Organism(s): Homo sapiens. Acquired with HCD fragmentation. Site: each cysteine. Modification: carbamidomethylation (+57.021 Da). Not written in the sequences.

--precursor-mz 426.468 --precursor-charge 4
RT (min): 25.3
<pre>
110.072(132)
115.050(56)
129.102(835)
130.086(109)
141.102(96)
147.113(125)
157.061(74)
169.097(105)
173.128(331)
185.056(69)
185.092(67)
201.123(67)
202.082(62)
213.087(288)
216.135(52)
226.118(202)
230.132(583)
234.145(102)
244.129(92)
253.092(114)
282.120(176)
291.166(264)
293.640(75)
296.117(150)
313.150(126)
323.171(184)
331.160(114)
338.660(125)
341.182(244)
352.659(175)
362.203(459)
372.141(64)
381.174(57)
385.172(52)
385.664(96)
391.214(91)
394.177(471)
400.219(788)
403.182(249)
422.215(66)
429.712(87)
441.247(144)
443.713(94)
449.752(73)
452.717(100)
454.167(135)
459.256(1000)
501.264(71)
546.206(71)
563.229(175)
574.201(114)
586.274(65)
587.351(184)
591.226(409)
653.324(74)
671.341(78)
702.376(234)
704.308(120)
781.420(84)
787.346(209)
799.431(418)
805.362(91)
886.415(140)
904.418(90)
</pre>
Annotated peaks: y1 +K at 147.11, y2 +S at 234.15, y3 +G at 291.17, y4 +A at 362.20, y5 +P at 459.26, y5++ at 230.13, y6 +K at 587.35, y7 +D at 702.38, y8 +P at 799.43, y8++ at 400.22, y9++ +V at 449.75, y14+++ at 501.26, b2 +SN at 202.08, b4 +HD at 454.17, b5 +H at 591.23, b5++ at 296.12, b6 +L at 704.31, b6++ at 352.66, b7 +T at 805.36, b7++ at 403.18, b8 +V at 904.42, b8++ at 452.72, y1-H2O at 129.10, y1-NH3 at 130.09, y2-H2O at 216.14, y5-H2O at 441.25, y8-H2O at 781.42, y8-H2O++ at 391.21, b2-NH3 at 185.06, b5-NH3 at 574.20, b7-H2O at 787.35, b7-H2O++ at 394.18, b8-H2O at 886.42, b8-H2O++ at 443.71, a5 at 563.23, parent-NH3++++ at 422.22, int(PA-CO) at 141.10, int(PA) at 169.10, int(TV-CO) at 173.13, int(PD-CO) at 185.09, int(TV) at 201.12, int(PD) at 213.09, int(PAG) at 226.12, int(DK) at 244.13, int(HD) at 253.09, int(PAGS) at 313.15, int(PDK) at 341.18, imm(H) at 110.07
Ranked matches:
1. SNHDHLTVPDKPAGSK: 99%
PTMs: none
Molecular formula: C72H115N23O25
Intensity explained: 88%
Backbone bonds with an ion: 13 of 15
Observed mass: 1701.843 Da